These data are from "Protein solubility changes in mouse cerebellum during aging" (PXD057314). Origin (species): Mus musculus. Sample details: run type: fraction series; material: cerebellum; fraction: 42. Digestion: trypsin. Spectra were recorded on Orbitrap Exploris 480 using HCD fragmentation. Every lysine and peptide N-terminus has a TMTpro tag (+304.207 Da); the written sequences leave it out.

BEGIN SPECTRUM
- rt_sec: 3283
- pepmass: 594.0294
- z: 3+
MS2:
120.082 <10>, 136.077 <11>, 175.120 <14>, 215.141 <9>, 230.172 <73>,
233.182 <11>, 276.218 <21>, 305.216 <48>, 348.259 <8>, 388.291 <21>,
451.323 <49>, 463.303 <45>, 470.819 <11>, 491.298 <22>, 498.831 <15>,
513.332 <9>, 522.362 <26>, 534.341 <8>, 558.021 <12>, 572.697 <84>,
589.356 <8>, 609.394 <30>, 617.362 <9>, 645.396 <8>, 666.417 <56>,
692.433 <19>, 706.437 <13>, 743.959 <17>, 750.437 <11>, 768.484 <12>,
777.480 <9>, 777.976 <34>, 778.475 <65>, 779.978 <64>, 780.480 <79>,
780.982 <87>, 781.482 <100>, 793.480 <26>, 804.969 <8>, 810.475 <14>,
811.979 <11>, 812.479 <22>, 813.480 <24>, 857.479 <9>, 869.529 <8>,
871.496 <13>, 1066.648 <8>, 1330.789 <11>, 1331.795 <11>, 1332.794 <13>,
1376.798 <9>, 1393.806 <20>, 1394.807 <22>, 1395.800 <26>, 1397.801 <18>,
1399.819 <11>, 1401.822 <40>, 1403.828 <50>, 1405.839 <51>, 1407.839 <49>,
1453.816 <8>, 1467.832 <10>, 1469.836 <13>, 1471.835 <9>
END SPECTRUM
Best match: WKTM[Oxidation]SAK (0.90)
Modified residues: oxidation on M4; Formula: C62[13C]21H137N13[15N]6O20S; Monoisotopic mass: 1779.0535 Da; Intensity explained: 22%; Bonds covered: 5 of 6; Precursor neutral mass: 1779.066 Da; Residues whose order the peaks leave open: T3-M4
Peak identities: 451.323 is y1 +K, 522.362 is y2 +A, 609.394 is y3 +S, 857.479 is y5 +TM[Oxidation], 645.396 is y6(2+) +K, 491.298 is b1 +W, 692.433 is y4-CH4SO, 793.480 is y5-CH4SO, 463.303 is a1, 572.697 is parent-CH4SO(3+), 305.216 is intact tag